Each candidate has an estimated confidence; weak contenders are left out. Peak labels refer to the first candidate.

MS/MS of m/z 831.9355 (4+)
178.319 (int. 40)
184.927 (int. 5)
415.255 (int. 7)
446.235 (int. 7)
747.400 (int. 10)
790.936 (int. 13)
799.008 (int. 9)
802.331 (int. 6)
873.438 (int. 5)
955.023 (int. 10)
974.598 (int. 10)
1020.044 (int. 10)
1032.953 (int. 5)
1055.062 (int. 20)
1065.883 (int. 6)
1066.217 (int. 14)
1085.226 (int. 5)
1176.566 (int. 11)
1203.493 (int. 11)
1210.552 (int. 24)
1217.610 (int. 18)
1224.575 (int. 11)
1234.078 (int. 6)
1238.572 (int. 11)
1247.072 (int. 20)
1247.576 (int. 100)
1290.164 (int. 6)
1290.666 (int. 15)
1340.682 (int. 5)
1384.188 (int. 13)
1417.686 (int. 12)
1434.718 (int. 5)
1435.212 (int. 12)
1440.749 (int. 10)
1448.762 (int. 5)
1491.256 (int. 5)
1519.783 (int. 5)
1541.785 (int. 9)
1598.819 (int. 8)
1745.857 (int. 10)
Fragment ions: y27²⁺ = 1448.762 | y31²⁺ = 1598.819 | y31³⁺ = 1066.217 | z9 = 974.598 | z15²⁺ = 790.936 | z18²⁺ = 955.023 | z20²⁺ = 1055.062 | z27²⁺ = 1440.749 | c5 = 446.235 | c8 = 747.400 | c12 = 1217.610 | c14 = 1417.686 | c17 = 1745.857 | c17²⁺ = 873.438 | c23²⁺ = 1176.566 | c25²⁺ = 1290.164 | c26²⁺ = 1340.682 | c27²⁺ = 1384.188 | c28²⁺ = 1434.718 | c29²⁺ = 1491.256 | c30²⁺ = 1541.785 | c31³⁺ = 1065.883 | c25²⁺ isotope = 1290.666 | c28²⁺ isotope = 1435.212
Rank 1: QVGSGVTTDQVQAEAKESGPTTYKVTSTLTIK (fairly confident)
Theoretical neutral mass: 3323.7096 Da
Share of listed intensity explained: 47%
Cleavages seen: 14 of 31
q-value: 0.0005
Measured neutral mass: 3323.713 Da
Stretches of unproven order: V2-G5, V6-T8, D9-Q12, A13-E14, A15-E17, S18-Y23, K24-V25

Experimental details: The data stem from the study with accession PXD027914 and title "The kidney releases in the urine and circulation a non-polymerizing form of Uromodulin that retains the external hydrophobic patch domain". Source species: Homo sapiens. Conditions of this sample: method: Orbitrap Fusion Lumos, trypsin digest, EThcD. Proteins were cut into peptides with trypsin. The technique used to fragment the peptides was EThcD.